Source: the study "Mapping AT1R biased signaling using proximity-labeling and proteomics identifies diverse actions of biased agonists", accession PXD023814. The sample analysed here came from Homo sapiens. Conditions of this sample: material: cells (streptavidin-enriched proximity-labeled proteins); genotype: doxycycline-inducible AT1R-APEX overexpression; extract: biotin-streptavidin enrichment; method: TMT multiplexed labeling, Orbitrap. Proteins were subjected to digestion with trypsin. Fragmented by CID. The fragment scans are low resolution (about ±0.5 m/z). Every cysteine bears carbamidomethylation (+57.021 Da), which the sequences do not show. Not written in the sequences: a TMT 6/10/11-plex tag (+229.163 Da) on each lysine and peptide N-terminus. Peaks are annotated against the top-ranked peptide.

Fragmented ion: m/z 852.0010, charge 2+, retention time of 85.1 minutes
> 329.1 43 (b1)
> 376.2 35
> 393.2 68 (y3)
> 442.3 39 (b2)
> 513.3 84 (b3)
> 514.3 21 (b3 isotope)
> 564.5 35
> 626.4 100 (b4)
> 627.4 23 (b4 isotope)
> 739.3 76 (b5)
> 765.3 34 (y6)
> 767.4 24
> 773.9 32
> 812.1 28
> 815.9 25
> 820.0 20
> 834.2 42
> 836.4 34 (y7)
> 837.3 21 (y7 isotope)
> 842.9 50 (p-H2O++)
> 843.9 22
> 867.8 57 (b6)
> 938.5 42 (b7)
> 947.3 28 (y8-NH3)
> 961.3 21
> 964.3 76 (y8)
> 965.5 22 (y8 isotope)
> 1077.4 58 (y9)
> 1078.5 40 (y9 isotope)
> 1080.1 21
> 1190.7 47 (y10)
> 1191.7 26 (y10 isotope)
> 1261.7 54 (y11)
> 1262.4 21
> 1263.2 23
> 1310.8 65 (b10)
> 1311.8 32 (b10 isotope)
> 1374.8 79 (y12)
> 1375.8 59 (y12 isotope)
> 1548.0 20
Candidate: VLALIQAWADAFR, probability 90%
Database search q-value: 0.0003
From protein: TOM1-like protein 2 (TOM1L2, Q6ZVM7)
Protein positions: 117-129
Species: Homo sapiens
Observed mass: 1701.987 Da